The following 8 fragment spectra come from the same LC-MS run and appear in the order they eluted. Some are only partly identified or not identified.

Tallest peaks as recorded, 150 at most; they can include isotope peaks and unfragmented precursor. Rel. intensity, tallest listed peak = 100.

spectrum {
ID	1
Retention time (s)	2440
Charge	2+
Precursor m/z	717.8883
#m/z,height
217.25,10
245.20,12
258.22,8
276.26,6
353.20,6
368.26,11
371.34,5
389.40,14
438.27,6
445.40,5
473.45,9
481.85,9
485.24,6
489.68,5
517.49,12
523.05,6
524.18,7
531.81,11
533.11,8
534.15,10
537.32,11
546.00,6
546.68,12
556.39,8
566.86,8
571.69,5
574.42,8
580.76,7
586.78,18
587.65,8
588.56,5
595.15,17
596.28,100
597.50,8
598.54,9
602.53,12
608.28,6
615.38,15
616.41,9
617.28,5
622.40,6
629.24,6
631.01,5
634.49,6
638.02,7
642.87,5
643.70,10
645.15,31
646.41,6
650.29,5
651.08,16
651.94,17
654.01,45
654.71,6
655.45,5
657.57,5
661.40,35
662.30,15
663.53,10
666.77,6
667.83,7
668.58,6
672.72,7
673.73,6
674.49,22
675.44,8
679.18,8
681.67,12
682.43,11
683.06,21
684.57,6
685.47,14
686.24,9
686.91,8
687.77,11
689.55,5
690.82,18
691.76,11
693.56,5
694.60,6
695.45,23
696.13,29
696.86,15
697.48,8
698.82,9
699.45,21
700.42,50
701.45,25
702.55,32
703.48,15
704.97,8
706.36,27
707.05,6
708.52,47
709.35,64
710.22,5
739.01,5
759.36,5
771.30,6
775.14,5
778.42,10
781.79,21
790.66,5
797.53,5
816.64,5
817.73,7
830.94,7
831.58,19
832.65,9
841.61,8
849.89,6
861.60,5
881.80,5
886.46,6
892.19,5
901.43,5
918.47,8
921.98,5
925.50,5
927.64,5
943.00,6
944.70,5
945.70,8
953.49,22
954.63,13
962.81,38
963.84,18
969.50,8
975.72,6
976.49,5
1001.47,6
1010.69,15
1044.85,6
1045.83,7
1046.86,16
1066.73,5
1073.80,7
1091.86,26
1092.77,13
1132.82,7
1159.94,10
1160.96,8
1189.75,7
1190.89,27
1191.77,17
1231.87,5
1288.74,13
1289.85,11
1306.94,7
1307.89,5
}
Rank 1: unassigned

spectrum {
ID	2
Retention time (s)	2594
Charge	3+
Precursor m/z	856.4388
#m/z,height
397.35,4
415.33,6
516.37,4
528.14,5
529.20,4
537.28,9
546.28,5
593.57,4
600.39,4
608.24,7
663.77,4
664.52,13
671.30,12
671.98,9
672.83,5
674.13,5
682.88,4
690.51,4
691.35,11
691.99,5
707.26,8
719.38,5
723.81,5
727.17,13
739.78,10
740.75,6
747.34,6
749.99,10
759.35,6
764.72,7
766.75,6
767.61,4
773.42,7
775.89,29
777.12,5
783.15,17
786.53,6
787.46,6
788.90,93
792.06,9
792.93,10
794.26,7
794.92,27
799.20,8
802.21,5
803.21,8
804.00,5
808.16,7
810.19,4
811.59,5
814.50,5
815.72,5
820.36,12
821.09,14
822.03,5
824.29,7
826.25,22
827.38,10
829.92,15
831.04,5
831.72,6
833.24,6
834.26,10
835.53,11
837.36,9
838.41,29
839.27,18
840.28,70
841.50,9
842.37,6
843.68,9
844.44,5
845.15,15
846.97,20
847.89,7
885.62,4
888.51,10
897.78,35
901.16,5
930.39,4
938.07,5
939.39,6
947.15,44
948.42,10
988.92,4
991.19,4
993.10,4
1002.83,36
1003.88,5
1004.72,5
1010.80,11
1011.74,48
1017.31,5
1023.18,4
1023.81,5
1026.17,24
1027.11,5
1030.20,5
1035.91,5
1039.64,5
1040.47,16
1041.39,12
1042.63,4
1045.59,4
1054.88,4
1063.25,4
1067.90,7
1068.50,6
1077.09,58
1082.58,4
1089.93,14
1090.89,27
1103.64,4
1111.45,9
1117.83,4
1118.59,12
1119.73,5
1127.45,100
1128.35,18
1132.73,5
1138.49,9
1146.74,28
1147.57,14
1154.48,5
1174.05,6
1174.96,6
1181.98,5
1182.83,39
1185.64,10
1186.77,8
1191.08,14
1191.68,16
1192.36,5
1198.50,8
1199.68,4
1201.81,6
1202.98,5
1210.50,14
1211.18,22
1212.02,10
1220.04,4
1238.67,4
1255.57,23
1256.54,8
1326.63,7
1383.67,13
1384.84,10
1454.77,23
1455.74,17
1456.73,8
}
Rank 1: GKQTMQVDEHARPQTTLEQ(deam)LQK
Conf.: uncertain
Could also be: GKQTMQVDEHARPQTTLEQLQ(deam)K, outside chance; GKQTMQVDEHARPQ(deam)TTLEQLQK, outside chance
Taxon: Mus musculus
Labelled peaks for the first candidate: b4 (415.33), b5 (546.28), y11++ (671.98), b12++ (691.35), y12++ (707.26), b13++ (739.78), y6 (759.35), b7 (773.42), y13++ (775.89), y20+++ or b14-H2O++ (794.92), y14++ (840.28), b8 (888.51), y15++ (897.78), y16++ (947.15), y17++ (1011.74), b18++ (1026.17), y18++ (1077.09), b19++ (1090.89), y19++ (1127.45), b10 (1154.48), y20++ (1191.68), b21++ (1211.18), y21++ (1255.57)

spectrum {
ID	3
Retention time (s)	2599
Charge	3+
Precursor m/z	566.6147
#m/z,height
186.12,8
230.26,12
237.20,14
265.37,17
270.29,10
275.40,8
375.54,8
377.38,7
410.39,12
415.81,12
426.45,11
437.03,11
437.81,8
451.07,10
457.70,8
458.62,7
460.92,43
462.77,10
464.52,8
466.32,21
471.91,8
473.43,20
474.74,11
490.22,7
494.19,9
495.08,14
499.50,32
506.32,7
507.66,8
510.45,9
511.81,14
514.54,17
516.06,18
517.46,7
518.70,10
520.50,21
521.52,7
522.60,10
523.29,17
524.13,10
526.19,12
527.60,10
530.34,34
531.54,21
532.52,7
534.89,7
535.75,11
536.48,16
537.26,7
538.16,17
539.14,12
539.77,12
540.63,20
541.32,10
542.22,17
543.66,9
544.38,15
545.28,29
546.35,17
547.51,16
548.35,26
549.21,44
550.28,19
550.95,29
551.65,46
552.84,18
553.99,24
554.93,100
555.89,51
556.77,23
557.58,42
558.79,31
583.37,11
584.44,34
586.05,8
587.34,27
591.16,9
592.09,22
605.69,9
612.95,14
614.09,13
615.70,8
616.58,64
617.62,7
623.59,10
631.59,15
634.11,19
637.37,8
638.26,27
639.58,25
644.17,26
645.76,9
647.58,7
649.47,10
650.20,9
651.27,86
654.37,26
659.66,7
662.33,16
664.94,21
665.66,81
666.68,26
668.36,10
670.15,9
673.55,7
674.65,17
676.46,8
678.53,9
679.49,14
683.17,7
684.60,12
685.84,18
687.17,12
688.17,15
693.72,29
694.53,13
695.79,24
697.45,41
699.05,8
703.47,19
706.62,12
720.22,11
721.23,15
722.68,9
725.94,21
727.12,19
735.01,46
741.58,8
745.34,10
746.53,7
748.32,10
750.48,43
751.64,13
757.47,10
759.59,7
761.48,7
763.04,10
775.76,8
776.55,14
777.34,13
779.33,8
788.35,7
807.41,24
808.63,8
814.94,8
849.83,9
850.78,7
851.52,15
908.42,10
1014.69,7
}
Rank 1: (cam)-TKPWNYTYNPQTK
Conf.: uncertain
Could also be: TK(cam)PWNYTYNPQTK, outside chance
Labelled peaks for the first candidate: y7++ (426.45), b7++ (474.74), y8++ (507.66), y5 (587.34), y11++ (706.62), b11++ (725.94), y6 (750.48), y6 isotope (751.64), b12++ (776.55), y7 (851.52)

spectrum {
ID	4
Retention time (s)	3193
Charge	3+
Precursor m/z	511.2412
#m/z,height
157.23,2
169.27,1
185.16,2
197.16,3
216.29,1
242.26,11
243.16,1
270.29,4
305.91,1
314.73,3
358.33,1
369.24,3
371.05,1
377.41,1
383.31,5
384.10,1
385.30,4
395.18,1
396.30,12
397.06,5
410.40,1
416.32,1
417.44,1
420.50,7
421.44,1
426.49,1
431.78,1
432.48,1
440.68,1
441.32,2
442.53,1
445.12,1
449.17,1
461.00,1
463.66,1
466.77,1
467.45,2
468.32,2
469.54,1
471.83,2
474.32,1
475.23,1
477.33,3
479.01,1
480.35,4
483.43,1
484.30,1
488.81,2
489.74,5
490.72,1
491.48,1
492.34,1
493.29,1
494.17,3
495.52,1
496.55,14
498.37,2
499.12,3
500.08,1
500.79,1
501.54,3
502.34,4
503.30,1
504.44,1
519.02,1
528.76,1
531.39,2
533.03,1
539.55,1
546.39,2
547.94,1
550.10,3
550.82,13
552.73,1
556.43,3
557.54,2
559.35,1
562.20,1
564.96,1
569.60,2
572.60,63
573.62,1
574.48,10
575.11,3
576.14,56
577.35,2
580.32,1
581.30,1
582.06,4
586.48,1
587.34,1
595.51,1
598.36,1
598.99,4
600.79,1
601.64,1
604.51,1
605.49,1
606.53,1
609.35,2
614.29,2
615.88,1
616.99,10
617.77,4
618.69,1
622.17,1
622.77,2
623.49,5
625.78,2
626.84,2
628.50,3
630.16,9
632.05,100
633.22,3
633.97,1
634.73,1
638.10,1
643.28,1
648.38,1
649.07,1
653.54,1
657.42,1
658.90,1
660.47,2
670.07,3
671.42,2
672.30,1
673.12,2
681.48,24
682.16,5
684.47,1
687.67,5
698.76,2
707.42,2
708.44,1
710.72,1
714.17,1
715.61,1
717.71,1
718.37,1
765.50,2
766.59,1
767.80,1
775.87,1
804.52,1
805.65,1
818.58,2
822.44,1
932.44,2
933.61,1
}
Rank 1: (cam)-LVDSKNFDDYMK
Conf.: probable
Could also be: none in contention
Intensity explained: 29%
Taxon: Mus musculus
Labelled peaks: a2 (242.26), b2 (270.29), b3 (385.30), b8++ (488.81), y4 (556.43), y9++ (574.48), y10++ (632.05), y11++ (681.48)

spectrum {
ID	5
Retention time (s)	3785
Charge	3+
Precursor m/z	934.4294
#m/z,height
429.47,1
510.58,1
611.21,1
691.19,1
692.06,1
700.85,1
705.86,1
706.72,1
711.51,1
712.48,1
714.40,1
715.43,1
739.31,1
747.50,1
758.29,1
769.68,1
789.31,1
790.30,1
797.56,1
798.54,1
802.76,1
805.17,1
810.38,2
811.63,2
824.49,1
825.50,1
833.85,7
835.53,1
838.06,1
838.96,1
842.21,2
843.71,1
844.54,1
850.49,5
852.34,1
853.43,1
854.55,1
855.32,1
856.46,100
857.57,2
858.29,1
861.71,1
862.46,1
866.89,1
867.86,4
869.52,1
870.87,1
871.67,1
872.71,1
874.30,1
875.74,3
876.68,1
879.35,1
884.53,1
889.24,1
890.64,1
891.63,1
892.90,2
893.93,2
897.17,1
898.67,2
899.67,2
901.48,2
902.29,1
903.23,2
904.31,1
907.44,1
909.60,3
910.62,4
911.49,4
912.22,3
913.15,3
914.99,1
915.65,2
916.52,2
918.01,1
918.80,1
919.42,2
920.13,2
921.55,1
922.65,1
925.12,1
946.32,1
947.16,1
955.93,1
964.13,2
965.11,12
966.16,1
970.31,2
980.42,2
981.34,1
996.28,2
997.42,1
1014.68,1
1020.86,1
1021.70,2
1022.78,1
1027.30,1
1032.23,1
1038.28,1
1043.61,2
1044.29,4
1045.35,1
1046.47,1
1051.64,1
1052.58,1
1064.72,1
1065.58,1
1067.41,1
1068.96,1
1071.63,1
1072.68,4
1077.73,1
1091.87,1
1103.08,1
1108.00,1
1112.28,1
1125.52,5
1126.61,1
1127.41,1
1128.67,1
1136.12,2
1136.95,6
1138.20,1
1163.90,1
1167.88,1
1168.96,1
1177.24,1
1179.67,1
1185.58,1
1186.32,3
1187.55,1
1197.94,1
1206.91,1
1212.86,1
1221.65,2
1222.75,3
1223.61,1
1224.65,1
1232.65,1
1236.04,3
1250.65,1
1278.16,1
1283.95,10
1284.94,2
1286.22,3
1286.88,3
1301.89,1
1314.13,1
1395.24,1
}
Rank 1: TVHQN(deam)SIFHC(cam)PTQAQAAVAQC(cam)FER
Conf.: outside chance
Could also be: TVHQNSIFHC(cam)PTQ(deam)AQAAVAQC(cam)FER, outside chance; TVHQ(deam)NSIFHC(cam)PTQAQAAVAQC(cam)FER, outside chance; TVHQNSIFHC(cam)PTQAQ(deam)AAVAQC(cam)FER, outside chance
Labelled peaks for the first candidate: y6 (810.38), y7 (909.60)

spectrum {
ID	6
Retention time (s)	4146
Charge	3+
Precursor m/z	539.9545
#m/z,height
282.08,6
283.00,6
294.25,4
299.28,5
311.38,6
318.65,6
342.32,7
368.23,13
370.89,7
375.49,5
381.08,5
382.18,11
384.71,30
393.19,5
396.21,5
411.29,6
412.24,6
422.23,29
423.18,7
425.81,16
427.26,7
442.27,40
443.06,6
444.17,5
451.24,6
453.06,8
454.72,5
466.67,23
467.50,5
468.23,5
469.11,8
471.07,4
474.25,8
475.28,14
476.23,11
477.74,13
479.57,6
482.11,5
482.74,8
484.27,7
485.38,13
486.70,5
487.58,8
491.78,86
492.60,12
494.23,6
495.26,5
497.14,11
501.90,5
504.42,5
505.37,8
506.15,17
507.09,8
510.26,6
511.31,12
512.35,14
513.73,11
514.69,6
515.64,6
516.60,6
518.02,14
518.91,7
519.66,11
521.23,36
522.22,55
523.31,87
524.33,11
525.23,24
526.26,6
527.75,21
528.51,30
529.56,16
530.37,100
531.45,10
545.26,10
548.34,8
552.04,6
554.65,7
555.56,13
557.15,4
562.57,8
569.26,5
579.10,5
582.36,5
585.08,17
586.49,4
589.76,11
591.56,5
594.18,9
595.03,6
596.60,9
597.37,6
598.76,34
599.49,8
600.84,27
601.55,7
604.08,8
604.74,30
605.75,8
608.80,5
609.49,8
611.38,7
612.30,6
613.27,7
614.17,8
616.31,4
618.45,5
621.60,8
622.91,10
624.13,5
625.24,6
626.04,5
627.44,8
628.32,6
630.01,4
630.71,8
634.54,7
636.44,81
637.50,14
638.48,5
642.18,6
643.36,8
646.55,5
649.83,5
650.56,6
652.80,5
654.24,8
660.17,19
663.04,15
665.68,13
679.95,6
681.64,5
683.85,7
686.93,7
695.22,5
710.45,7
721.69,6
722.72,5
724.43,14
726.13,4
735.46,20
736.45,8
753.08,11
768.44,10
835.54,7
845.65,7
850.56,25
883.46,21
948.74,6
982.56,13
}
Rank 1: (cam)-LKGADPEDVITGAFK
Conf.: uncertain
Could also be: LK(cam)GADPEDVITGAFK, outside chance
Labelled peaks for the first candidate: y2 (294.25), b2 (299.28), y7++ (368.23), b7++ (384.71), y4 (422.23), y4 isotope (423.18), y8++ (425.81), b4 (427.26), b8++ (442.27), b9++ (491.78), y5 (523.31), b10++ (548.34), y11++ (596.60), b11++ (598.76), y6 (636.44), y6 isotope (637.50), b13++ (663.04), y14++ (724.43), y7 (735.46), b7 (768.44), y8 (850.56), b8 (883.46), b9 (982.56)

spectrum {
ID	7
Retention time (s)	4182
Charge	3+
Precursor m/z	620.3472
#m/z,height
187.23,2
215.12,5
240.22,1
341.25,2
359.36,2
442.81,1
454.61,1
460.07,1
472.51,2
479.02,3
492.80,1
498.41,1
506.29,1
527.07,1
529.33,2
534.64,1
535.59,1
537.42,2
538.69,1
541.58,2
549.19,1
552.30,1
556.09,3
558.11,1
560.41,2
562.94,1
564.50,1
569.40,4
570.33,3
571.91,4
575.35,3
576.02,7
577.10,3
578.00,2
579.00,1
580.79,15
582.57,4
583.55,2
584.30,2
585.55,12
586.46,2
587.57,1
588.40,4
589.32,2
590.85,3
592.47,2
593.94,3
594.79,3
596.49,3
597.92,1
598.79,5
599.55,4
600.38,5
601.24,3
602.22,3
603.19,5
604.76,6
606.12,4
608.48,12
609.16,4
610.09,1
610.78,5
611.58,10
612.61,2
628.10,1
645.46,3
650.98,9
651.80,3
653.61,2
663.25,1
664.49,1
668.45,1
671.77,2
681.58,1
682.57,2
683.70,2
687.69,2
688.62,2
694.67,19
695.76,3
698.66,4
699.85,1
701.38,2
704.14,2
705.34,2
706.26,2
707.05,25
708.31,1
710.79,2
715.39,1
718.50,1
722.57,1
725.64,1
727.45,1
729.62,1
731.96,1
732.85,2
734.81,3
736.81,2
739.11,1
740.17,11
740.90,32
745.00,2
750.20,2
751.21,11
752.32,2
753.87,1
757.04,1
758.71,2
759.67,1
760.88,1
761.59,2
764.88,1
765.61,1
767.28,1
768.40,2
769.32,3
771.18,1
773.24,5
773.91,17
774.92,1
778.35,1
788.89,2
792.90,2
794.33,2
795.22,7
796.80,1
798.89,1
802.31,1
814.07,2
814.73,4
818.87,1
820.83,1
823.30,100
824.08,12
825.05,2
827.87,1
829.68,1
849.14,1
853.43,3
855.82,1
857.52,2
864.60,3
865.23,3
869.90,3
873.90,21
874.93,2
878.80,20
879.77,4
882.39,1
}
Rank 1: LTGSLSGWTSPK(cam)DVILK
Conf.: uncertain
Could also be: LTGSLSGWTSPKD(cam)VILK, outside chance
Labelled peaks for the first candidate: b2 (215.12), y5-H2O (569.40), y11++ (650.98), y12++ or b13++ (694.67), y13++ (751.21), y15++ (823.30), y16++ (873.90)

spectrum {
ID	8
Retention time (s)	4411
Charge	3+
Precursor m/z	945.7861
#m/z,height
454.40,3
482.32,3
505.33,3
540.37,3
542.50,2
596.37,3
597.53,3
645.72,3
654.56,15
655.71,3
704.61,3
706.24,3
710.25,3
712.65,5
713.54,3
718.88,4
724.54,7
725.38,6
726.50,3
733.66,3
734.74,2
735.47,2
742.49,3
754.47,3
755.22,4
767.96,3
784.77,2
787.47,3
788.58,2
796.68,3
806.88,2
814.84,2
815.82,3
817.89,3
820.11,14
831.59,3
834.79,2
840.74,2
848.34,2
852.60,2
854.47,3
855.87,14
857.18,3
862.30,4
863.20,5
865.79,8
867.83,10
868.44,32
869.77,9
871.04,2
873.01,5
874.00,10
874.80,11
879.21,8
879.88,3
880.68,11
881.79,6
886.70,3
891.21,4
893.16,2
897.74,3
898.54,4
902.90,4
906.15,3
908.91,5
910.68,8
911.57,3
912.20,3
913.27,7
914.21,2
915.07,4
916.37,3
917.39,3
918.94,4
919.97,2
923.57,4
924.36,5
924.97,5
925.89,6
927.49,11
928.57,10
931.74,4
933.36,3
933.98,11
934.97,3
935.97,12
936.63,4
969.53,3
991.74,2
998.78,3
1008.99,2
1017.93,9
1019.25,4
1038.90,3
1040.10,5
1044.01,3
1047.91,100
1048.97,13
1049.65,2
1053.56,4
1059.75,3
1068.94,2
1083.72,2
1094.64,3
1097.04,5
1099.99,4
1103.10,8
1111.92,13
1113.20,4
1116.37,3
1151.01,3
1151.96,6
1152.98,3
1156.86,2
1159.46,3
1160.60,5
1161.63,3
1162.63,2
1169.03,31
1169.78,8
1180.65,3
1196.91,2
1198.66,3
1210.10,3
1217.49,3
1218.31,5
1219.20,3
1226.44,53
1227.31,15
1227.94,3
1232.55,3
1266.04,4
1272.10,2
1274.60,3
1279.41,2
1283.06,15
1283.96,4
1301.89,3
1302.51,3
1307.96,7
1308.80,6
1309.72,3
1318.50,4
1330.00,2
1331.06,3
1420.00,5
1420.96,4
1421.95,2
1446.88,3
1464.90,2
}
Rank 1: EAALNNQ(deam)PMQVMAEPSNEPAPALFHK
Conf.: outside chance
Could also be: EAALNN(deam)QPMQVMAEPSNEPAPALFHK, outside chance; EAALNNQPMQ(deam)VMAEPSNEPAPALFHK, outside chance; EAALN(deam)NQPMQVMAEPSNEPAPALFHK, outside chance
Taxon: Mus musculus
Labelled peaks for the first candidate: y12++ (654.56), y15++ (820.11), y16++ (869.77), y8 (880.68), y8 isotope (881.79), b19-H2O++ (1017.93), y19++ (1047.91), y20++ (1111.92), y21++ (1169.03), y22++ (1226.44), y23++ (1283.06)

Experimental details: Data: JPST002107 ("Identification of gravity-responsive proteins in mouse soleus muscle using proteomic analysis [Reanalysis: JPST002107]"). Organism: Mus musculus. Enzyme: trypsin. These are CID spectra acquired on LTQ Orbitrap Elite. Fragment m/z values are accurate only to about 0.5.